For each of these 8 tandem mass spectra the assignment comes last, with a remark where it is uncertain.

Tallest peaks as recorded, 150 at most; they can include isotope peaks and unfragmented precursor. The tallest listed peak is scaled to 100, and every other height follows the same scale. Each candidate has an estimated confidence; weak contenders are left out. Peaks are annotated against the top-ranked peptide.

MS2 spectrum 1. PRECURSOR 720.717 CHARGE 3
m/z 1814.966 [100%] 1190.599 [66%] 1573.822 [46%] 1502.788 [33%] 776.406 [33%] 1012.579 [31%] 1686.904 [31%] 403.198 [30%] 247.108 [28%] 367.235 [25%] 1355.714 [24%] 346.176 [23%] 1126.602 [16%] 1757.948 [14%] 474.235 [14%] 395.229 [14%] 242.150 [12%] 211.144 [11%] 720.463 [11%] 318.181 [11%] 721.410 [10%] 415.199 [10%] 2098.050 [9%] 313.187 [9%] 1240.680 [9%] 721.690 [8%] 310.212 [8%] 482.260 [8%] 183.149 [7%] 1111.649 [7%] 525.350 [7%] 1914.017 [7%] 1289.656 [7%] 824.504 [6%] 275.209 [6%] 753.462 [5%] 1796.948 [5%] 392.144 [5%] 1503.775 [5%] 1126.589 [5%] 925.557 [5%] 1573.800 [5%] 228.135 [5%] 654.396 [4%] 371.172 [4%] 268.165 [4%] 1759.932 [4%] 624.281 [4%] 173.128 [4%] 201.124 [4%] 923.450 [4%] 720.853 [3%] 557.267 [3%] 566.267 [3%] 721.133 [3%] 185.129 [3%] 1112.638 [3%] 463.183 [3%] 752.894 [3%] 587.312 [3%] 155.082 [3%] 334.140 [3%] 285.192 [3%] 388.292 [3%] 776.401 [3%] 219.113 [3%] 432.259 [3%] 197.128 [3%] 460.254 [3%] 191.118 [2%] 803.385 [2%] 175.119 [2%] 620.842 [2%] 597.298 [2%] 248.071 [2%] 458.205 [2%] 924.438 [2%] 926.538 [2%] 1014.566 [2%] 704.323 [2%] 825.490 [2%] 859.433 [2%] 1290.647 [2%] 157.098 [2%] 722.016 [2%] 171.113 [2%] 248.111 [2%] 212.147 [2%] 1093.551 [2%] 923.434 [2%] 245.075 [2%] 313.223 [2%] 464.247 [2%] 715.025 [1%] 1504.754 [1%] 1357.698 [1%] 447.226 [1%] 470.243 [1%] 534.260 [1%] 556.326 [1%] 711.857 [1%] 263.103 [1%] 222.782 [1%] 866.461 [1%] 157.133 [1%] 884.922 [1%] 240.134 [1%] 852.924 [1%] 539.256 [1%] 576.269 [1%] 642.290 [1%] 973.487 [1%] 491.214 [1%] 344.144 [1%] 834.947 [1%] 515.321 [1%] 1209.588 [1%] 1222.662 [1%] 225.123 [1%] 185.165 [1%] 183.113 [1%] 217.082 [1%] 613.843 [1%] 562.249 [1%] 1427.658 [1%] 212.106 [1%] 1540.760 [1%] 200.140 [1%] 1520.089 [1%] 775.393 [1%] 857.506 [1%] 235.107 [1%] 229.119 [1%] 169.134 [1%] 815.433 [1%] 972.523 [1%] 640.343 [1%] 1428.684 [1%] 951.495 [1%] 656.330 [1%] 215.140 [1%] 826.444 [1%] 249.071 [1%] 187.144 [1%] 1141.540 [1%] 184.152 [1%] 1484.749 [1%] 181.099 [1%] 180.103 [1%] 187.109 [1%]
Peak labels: 275.209 -> y2 +KK; 388.292 -> y3 +L; 525.350 -> y4 +H; 654.396 -> y5 +E; 753.462 -> y6 +V; 824.504 -> y7 +A; 925.557 -> y8 +T; 1012.579 -> y9 +S; 1111.649 -> y10 +V; 556.326 -> y10++; 1240.680 -> y11 +E; 620.842 -> y11++; 1355.714 -> y12 +D; 1502.788 -> y13 +F; 1573.822 -> y14 +A; 1686.904 -> y15 +L; 1757.948 -> y16 +A; 1814.966 -> y17 +G; 1914.017 -> y18 +V; 247.108 -> b2 +[Formyl]-FA; 346.176 -> b3 +V; 403.198 -> b4 +G; 474.235 -> b5 +A; 587.312 -> b6 +L; 834.947 -> y15-H2O++; 1796.948 -> y17-H2O; 640.343 -> b7-H2O; 219.113 -> a2; 318.181 -> a3; 157.098 -> internal VG; 157.133 -> internal AL-CO; 171.113 -> internal AV; 185.129 -> internal AL; 187.109 -> internal VS; 201.124 -> internal EV-CO; 217.082 -> internal DE-CO; 228.135 -> internal AVG; 229.119 -> internal EV; 235.107 -> internal FD-CO; 242.150 -> internal GAL; 245.075 -> internal DE; 263.103 -> internal FD; 313.187 -> internal GALA; 334.140 -> internal AFD; 344.144 -> internal DEV; 392.144 -> internal FDE; 447.226 -> internal LAFD; 463.183 -> internal AFDE; 491.214 -> internal FDEV; 248.111 -> b2 M+1
Peptide: [Formyl]-FAVGALAFDEVSTAVEHLKK (90%)
Modifications: formylation on the N-terminus | Elemental formula: C99H154N24O30 | Calculated mass: 2159.1263 Da | Backbone bonds with an ion: 17 of 19

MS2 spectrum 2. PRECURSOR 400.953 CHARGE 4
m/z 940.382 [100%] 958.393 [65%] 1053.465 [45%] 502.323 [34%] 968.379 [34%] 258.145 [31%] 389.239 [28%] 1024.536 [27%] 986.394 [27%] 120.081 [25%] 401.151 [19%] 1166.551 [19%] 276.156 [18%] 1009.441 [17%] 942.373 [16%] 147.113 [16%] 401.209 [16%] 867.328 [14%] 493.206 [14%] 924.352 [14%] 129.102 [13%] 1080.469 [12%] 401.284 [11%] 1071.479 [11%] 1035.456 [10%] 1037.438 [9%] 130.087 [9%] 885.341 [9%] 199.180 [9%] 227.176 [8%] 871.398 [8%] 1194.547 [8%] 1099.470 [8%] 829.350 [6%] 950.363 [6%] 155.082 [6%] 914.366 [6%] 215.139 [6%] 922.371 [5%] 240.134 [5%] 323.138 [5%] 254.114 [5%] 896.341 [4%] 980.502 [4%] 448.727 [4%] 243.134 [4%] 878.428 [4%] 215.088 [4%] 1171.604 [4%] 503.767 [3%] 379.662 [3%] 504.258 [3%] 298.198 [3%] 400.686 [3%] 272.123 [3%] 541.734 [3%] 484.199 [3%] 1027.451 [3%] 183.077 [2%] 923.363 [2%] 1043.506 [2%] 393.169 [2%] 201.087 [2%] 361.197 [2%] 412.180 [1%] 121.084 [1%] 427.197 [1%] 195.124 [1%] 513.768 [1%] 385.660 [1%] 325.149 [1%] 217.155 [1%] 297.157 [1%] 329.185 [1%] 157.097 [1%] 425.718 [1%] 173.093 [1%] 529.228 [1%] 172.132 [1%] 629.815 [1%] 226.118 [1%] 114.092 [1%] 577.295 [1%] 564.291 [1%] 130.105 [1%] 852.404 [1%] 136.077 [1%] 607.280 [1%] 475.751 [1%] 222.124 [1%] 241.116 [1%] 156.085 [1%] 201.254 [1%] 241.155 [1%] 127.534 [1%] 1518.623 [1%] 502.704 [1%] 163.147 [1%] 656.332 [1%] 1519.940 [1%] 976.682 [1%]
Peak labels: none made
Peptide: no confident match

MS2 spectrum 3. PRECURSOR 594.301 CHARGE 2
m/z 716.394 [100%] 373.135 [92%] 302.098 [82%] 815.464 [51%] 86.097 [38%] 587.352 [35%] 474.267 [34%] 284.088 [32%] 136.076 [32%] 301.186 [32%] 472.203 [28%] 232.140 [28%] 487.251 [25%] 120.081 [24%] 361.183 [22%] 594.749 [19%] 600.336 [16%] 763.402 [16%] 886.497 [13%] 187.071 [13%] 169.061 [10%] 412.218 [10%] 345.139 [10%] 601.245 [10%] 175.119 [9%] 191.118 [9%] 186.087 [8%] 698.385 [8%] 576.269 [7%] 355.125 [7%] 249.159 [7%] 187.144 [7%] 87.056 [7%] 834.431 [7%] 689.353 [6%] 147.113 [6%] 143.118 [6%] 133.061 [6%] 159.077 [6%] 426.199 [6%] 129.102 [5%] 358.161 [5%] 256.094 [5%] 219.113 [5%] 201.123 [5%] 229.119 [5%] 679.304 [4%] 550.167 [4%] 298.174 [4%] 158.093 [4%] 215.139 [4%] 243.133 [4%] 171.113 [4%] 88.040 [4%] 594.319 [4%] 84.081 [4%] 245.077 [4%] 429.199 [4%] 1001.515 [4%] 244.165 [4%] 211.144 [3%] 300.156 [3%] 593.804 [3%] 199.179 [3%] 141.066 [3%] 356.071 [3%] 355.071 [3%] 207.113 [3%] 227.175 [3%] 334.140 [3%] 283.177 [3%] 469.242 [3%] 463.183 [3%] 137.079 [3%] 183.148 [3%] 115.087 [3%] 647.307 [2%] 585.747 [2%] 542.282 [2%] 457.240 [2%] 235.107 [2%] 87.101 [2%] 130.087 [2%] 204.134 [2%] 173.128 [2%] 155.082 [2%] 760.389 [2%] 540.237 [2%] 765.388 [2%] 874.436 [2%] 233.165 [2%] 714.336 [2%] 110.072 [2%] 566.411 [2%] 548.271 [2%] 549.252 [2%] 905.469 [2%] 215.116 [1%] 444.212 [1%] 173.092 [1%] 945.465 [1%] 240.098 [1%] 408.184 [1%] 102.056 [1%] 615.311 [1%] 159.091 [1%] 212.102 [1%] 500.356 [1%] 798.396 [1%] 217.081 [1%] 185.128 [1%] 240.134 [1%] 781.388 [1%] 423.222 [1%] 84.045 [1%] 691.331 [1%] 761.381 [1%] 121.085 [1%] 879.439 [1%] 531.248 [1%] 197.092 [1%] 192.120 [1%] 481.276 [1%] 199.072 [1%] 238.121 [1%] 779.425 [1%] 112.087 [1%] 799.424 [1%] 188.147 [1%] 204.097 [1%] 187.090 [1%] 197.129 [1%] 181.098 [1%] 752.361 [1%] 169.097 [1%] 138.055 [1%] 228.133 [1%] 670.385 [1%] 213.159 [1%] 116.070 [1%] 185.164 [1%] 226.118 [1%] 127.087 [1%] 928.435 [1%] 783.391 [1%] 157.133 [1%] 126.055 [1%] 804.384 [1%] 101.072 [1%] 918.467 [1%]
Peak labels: 175.119 -> y1 +R; 232.140 -> y2 +G; 361.183 -> y3 +E; 474.267 -> y4 +L; 587.352 -> y5 +I; 716.394 -> y6 +E; 815.464 -> y7 +V; 886.497 -> y8 +A; 187.071 -> b2 +[Formyl]-GT; 302.098 -> b3 +D; 373.135 -> b4 +A; 472.203 -> b5 +V; 601.245 -> b6 +E; 714.336 -> b7 +I; 158.093 -> y1-NH3; 215.116 -> y2-NH3; 457.240 -> y4-NH3; 698.385 -> y6-H2O; 169.061 -> b2-H2O; 284.088 -> b3-H2O; 355.125 -> b4-H2O; 159.077 -> a2; 345.139 -> a4; 444.212 -> a5; 143.118 -> internal AV-CO; 171.113 -> internal AV; 199.072 -> internal TD-H2O; 199.179 -> internal IL-CO; 201.123 -> internal VE-CO; 215.139 -> internal EI-CO; 217.081 -> internal TD; 227.175 -> internal IL; 229.119 -> internal VE; 243.133 -> internal EI; 300.156 -> internal AVE; 84.045 -> imm(E-H2O); 86.097 -> imm(L/I); 88.040 -> imm(D); 102.056 -> imm(E); 112.087 -> imm(R-NH3); 87.101 -> imm(L/I) M+1
Peptide: [Formyl]-GTDAVEILEGR (85%)
Modifications: formylation on the N-terminus | Elemental formula: C49H82N14O20 | Calculated mass: 1186.5830 Da | Backbone bonds with an ion: 9 of 10

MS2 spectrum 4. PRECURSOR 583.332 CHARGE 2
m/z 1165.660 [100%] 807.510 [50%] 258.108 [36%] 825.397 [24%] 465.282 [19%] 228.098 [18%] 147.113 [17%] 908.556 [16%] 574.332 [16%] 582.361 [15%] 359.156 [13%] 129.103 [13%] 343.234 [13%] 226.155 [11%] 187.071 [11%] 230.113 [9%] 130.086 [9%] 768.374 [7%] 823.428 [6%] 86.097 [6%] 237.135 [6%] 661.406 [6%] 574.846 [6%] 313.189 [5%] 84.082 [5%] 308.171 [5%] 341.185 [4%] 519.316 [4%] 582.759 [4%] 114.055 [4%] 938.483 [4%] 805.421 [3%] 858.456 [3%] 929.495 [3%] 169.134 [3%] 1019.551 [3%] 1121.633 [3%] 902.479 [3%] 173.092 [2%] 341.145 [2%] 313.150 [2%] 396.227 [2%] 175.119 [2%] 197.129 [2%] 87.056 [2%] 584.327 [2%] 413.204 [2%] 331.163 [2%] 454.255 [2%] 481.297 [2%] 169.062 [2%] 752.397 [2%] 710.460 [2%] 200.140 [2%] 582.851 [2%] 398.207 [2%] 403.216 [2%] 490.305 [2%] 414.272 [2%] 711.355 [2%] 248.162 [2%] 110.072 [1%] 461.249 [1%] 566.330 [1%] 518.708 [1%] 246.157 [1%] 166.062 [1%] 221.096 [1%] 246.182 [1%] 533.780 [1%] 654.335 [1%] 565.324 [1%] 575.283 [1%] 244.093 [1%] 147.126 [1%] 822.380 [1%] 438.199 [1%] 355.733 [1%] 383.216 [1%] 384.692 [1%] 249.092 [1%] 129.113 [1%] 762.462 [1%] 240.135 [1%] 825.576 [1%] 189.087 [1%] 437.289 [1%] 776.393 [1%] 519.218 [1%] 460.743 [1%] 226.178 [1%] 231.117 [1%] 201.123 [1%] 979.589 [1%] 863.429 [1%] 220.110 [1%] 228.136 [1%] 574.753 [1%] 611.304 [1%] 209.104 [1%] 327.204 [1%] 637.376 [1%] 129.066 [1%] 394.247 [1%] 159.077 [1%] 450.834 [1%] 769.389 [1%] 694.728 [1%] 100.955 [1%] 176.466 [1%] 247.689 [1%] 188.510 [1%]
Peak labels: 147.113 -> y1 +K; 246.182 -> y2 +V; 343.234 -> y3 +P; 414.272 -> y4 +A; 710.460 -> y7 +KPA; 355.733 -> y7++; 807.510 -> y8 +P; 908.556 -> y9 +T; 979.589 -> y10 +A; 490.305 -> y10++; 187.071 -> b2 +[Formyl]-SA; 258.108 -> b3 +A; 359.156 -> b4 +T; 341.185 -> b7++ +PKP; 752.397 -> b8 +A; 823.428 -> b9 +A; 460.743 -> b10++ +P; 1019.551 -> b11 +V; 129.103 -> y1-H2O; 130.086 -> y1-NH3; 481.297 -> y10-H2O++; 169.062 -> b2-H2O; 341.145 -> b4-H2O; 438.199 -> b5-H2O; 805.421 -> b9-H2O; 403.216 -> b9-H2O++; 902.479 -> b10-H2O; 159.077 -> a2; 230.113 -> a3; 331.163 -> a4; 574.332 -> parent-H2O++; 1165.660 -> parent; 169.134 -> internal PV-CO; 173.092 -> internal AT; 197.129 -> internal PV; 226.155 -> internal PK; 240.135 -> internal PAA; 327.204 -> internal TPK; 394.247 -> internal PKPA; 465.282 -> internal PKPAA; 84.082 -> imm(K-NH3); 231.117 -> a3 M+1
Peptide: [Formyl]-SAATPKPAAPVK (70%); S[Formyl]AATPKPAAPVK (20%)

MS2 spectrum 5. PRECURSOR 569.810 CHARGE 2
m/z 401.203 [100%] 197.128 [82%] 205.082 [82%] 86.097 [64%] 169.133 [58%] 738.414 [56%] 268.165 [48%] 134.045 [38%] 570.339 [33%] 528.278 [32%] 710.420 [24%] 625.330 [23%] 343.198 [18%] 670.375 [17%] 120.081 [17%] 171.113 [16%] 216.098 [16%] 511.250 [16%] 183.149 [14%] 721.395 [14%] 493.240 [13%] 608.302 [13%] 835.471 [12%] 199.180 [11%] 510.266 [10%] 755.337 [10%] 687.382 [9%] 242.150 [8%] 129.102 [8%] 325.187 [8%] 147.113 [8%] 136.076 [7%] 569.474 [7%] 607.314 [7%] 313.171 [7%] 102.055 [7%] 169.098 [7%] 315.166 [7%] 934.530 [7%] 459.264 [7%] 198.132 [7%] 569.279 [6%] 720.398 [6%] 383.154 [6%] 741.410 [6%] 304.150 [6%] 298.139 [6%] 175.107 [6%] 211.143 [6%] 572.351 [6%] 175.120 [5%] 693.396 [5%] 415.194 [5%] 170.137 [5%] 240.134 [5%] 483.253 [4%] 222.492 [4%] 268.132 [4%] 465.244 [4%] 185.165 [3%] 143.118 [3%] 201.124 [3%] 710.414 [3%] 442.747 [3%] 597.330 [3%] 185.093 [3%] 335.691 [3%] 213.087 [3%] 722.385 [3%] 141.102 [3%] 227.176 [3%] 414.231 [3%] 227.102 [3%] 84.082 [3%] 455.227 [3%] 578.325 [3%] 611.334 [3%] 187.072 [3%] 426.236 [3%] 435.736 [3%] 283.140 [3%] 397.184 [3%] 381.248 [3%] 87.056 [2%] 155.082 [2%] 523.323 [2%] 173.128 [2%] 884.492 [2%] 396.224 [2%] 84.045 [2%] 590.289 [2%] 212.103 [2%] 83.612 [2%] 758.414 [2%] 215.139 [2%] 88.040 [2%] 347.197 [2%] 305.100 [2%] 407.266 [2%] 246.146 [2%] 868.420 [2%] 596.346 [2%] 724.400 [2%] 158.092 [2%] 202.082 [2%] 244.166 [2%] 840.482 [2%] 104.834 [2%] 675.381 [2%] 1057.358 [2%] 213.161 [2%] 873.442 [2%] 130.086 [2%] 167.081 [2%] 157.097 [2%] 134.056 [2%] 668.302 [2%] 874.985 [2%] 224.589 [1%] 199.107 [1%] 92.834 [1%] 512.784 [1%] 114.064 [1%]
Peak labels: 134.045 -> y1 +D; 205.082 -> y2 +A; 304.150 -> y3 +V; 401.203 -> y4 +P; 611.334 -> y6 +PI; 171.113 -> b2 +IG; 242.150 -> b3 +A; 414.231 -> b5 +AT; 528.278 -> b6 +N; 625.330 -> b7 +P; 738.414 -> b8 +I; 835.471 -> b9 +P; 934.530 -> b10 +V; 187.072 -> y2-H2O; 396.224 -> b5-H2O; 510.266 -> b6-H2O; 511.250 -> b6-NH3; 607.314 -> b7-H2O; 608.302 -> b7-NH3; 720.398 -> b8-H2O; 143.118 -> a2; 710.420 -> a8; 169.133 -> internal PV-CO; 183.149 -> internal PI-CO; 197.128 -> internal PV; 211.143 -> internal PI; 212.103 -> internal NP; 216.098 -> internal TN; 268.165 -> internal PVA; 325.187 -> internal NPI; 381.248 -> internal IPVA; 407.266 -> internal PIPV; 426.236 -> internal TNPI; 86.097 -> imm(L/I); 87.056 -> imm(N); 88.040 -> imm(D); 170.137 -> internal PV-CO M+1; 198.132 -> internal PV M+1
Peptide: IGAATNPIPVAD (90%); IGATANPIPVAD (5%)
Modifications: none | Elemental formula: C50H83N13O17 | Calculated mass: 1137.6030 Da | Backbone bonds with an ion: 9 of 11 | Peptide ends: one end was not made by the enzyme

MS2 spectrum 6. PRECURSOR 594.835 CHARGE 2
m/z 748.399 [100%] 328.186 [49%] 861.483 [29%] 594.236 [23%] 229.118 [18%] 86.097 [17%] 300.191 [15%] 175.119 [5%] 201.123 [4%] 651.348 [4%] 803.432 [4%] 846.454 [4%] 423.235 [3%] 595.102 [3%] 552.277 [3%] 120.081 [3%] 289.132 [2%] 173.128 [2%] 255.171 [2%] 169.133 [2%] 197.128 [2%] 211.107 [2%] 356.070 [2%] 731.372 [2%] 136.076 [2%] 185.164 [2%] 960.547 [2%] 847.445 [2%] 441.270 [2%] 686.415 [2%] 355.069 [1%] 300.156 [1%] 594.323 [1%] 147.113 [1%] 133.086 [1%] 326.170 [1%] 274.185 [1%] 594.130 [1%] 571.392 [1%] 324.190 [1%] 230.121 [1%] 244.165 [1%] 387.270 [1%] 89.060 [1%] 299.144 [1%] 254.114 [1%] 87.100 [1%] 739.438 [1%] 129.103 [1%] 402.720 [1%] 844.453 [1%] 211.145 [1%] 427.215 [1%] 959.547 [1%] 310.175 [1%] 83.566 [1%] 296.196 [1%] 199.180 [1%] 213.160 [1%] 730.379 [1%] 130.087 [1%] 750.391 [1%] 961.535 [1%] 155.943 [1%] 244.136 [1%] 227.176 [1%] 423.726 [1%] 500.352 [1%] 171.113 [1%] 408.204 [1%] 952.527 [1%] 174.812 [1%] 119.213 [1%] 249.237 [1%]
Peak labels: 175.119 -> y1 +R; 423.235 -> y3 +TF; 552.277 -> y4 +E; 651.348 -> y5 +V; 748.399 -> y6 +P; 861.483 -> y7 +L; 960.547 -> y8 +V; 229.118 -> b2 +[Formyl]-SL; 328.186 -> b3 +V; 441.270 -> b4 +L; 731.372 -> y6-NH3; 844.453 -> y7-NH3; 211.107 -> b2-H2O; 310.175 -> b3-H2O; 201.123 -> a2; 300.191 -> a3; 169.133 -> internal PV-CO; 185.164 -> internal LV-CO; 197.128 -> internal PV; 211.145 -> internal LP; 213.160 -> internal LV; 326.170 -> internal PVE; 86.097 -> imm(L/I); 120.081 -> imm(F); 87.100 -> imm(L/I) M+1; 230.121 -> b2 M+1
Peptide: [Formyl]-SLVLPVETFR (80%); S[Formyl]LVLPVETFR (10%)

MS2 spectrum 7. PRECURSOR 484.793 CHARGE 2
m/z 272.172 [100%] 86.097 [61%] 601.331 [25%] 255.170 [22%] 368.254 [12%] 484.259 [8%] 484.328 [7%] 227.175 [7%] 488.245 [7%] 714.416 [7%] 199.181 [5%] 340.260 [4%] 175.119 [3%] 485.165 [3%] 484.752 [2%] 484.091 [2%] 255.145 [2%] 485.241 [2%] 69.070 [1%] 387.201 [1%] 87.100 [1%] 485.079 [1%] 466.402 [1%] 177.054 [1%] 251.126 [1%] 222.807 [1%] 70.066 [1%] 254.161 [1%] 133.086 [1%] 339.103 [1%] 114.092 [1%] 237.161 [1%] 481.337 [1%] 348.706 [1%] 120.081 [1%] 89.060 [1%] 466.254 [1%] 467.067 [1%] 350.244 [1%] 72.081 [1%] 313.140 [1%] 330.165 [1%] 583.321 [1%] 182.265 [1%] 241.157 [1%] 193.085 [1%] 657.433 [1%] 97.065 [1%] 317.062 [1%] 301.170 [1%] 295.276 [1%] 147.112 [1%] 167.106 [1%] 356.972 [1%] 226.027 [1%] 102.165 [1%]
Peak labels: 175.119 -> y1 +R; 272.172 -> y2 +P; 387.201 -> y3 +D; 488.245 -> y4 +T; 601.331 -> y5 +L; 301.170 -> y5++; 714.416 -> y6 +I; 255.170 -> b2 +[Formyl]-LL; 368.254 -> b3 +I; 481.337 -> b4 +L; 254.161 -> y2-H2O; 255.145 -> y2-NH3; 583.321 -> y5-H2O; 348.706 -> y6-H2O++; 237.161 -> b2-H2O; 350.244 -> b3-H2O; 114.092 -> a1; 227.175 -> a2; 340.260 -> a3; 330.165 -> internal LTD; 70.066 -> imm(P); 86.097 -> imm(L/I); 87.100 -> imm(L/I) M+1
Peptide: [Formyl]-LLILTDPR (90%)
Modifications: formylation on the N-terminus | Elemental formula: C44H77N11O13 | Calculated mass: 967.5702 Da | Backbone bonds with an ion: 6 of 7

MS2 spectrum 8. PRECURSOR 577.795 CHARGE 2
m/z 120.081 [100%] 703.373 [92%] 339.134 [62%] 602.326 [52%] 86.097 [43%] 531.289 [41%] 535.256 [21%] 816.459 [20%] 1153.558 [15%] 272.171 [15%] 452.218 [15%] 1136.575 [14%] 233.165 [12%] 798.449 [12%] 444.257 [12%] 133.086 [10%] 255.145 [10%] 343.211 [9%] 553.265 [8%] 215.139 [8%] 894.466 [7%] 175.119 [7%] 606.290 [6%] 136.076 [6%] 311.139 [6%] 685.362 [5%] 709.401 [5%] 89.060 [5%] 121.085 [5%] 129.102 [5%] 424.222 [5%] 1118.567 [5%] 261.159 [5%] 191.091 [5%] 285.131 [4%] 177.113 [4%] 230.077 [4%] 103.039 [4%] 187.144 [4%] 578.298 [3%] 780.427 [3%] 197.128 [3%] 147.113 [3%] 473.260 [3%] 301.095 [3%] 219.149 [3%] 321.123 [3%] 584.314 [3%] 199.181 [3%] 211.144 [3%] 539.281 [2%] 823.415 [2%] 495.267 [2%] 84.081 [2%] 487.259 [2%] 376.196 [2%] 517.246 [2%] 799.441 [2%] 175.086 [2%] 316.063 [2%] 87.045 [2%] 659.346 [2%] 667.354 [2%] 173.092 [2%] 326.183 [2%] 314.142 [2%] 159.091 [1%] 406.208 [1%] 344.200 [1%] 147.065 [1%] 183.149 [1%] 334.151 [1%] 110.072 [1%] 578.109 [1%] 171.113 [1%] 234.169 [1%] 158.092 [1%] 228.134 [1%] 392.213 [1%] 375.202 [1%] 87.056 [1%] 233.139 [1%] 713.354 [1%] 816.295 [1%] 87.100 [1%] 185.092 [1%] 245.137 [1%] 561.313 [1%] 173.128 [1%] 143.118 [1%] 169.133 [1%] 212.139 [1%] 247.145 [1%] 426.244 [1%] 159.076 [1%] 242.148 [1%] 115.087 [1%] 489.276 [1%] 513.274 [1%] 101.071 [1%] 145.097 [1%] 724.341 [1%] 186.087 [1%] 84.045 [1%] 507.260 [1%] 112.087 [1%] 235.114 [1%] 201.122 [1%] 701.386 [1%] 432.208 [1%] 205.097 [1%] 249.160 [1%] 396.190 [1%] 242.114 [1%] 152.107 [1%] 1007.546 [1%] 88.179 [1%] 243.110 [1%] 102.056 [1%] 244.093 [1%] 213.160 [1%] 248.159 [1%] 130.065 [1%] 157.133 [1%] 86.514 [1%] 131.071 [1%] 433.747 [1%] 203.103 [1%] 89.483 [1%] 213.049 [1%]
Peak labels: 175.119 -> y1 +R; 272.171 -> y2 +P; 343.211 -> y3 +A; 444.257 -> y4 +T; 531.289 -> y5 +S; 602.326 -> y6 +A; 703.373 -> y7 +T; 816.459 -> y8 +L; 339.134 -> b2 +[Formyl]-YF; 452.218 -> b3 +L; 553.265 -> b4 +T; 158.092 -> y1-NH3; 255.145 -> y2-NH3; 326.183 -> y3-NH3; 426.244 -> y4-H2O; 513.274 -> y5-H2O; 584.314 -> y6-H2O; 685.362 -> y7-H2O; 798.449 -> y8-H2O; 473.260 -> y9-H2O++; 321.123 -> b2-H2O; 535.256 -> b4-H2O; 606.290 -> b5-H2O; 311.139 -> a2; 424.222 -> a3; 145.097 -> internal TA-CO; 159.076 -> internal AS; 173.092 -> internal TA; 187.144 -> internal LT-CO; 197.128 -> internal LT-H2O; 215.139 -> internal LT; 233.165 -> internal FL-CO; 261.159 -> internal FL; 86.097 -> imm(L/I); 112.087 -> imm(R-NH3); 120.081 -> imm(F); 136.076 -> imm(Y); 121.085 -> imm(F) M+1; 234.169 -> internal FL-CO M+1
Peptide: [Formyl]-YFLTASTAPR (90%)
Modifications: formylation on the N-terminus | Elemental formula: C53H79N13O16 | Calculated mass: 1153.5768 Da | Backbone bonds with an ion: 8 of 9

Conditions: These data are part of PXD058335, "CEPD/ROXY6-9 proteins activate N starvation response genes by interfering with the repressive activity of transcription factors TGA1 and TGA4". Organism: Arabidopsis thaliana. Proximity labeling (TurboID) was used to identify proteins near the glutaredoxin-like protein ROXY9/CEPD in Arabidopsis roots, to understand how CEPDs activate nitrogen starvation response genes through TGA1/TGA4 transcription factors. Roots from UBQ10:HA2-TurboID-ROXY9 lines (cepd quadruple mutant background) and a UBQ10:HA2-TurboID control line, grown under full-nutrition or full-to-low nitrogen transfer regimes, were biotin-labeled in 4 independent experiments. Peptides were produced with trypsin as the protease. Instrument of acquisition: Q Exactive HF. Where isotope peaks gave a fragment's charge, it was converted to its singly charged m/z.